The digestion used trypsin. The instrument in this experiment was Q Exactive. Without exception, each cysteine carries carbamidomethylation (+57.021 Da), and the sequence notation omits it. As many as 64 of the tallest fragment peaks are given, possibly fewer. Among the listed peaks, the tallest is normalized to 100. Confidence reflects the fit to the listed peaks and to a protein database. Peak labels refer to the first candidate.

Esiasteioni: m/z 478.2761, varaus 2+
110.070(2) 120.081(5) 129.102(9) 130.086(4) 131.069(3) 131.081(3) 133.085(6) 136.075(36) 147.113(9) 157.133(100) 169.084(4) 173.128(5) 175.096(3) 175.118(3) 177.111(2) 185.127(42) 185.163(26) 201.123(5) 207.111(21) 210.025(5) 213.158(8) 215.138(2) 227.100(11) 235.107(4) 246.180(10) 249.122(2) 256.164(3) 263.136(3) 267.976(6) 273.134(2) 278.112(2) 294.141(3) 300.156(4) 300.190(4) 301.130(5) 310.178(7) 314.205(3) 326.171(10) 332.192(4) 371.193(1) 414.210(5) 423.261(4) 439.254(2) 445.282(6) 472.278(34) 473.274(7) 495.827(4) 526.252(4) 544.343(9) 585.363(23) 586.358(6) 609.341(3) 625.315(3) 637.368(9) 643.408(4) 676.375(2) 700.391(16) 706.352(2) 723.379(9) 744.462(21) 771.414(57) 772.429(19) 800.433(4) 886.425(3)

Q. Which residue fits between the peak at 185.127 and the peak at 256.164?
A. The step is 71.037; alanine (A) has residue mass 71.037 and matches it.

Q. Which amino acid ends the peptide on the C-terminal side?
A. Residue: lysine (K).

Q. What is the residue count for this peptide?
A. It contains 9 residues.

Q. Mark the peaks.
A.
| m/z | ion |
|---|---|
| 129.102 | y1-H2O |
| 130.086 | y1-NH3 |
| 147.113 | y1 |
| 157.133 | a2 |
| 185.127 | b2 |
| 246.180 | y2 |
| 256.164 | b3 |
| 300.156 | int LAD |
| 326.171 | int DLP |
| 371.193 | b4 |
| 439.254 | int LPEV |
| 472.278 | y4 |
| 585.363 | y5 |
| 700.391 | y6 |
| 771.414 | y7 |

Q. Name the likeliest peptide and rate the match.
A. ALADLPEVK, probability 99%

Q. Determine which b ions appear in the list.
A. b2, b3 and b4.

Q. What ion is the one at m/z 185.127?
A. For m/z 185.127, the assignment is b2: the first 2 residues (AL), charge 1+.

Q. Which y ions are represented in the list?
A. y1, y2, y4, y5, y6 and y7.

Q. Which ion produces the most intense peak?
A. The peak at m/z 157.133 is the ion a2, which here means the first 2 residues (AL), charge 1+, minus CO.